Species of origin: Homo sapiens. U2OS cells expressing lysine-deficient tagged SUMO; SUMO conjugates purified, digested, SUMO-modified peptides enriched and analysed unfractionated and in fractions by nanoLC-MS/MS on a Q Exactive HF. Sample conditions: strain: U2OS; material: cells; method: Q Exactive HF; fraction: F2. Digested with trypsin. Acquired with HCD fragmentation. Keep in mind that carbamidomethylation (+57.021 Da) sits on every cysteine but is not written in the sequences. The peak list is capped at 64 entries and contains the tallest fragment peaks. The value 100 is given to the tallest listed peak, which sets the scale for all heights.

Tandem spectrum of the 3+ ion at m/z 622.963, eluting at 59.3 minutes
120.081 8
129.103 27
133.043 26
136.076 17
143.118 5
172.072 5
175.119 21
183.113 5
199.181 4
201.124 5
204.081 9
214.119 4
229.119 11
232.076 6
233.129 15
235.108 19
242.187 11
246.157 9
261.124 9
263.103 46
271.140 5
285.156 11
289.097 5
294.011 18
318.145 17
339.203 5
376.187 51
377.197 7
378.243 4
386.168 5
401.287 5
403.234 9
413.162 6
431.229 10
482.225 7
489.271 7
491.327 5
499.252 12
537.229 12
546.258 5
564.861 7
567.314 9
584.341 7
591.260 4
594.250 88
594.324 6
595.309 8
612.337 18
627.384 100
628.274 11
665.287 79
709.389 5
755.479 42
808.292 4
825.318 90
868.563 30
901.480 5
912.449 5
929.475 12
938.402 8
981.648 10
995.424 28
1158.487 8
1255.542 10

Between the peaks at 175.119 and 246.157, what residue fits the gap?
Difference 71.038, in line with alanine (A) (residue mass 71.037).

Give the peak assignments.
y1 +R	175.119
y2 +A	246.157
y3 +M	377.197
y4 +C	537.229
y5 +G	594.250
y6 +A	665.287
y7 +C	825.318
y7++	413.162
y8 +L	938.402
y9 +G	995.424
y10 +Y	1158.487
y11 +P	1255.542
y11++	628.274
b2 +LD	229.119
b5 +VNG	499.252
b6 +L	612.337
b7 +P	709.389
b9 +YG	929.475
y7-NH3	808.292
b5-NH3	482.225
b6-H2O	594.324
b6-NH3	595.309
b9-NH3	912.449
a2	201.124
a6	584.341
a9	901.480
int(NG)	172.072
int(CA-CO)	204.081
int(VN)	214.119
int(CA)	232.076
int(PY-CO)	233.129
int(PY)	261.124
int(VNG)	271.140
int(NGL)	285.156
int(CAG)	289.097
int(PYG)	318.145
int(DVNG)	386.168
int(GLPY)	431.229
int(PYGLC)	591.260
immonium C(cam)	133.043
immonium Y	136.076

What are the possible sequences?
LDVNGLPYGLCAGCMAR
Reliability: confident, 99%
Other candidates: n/a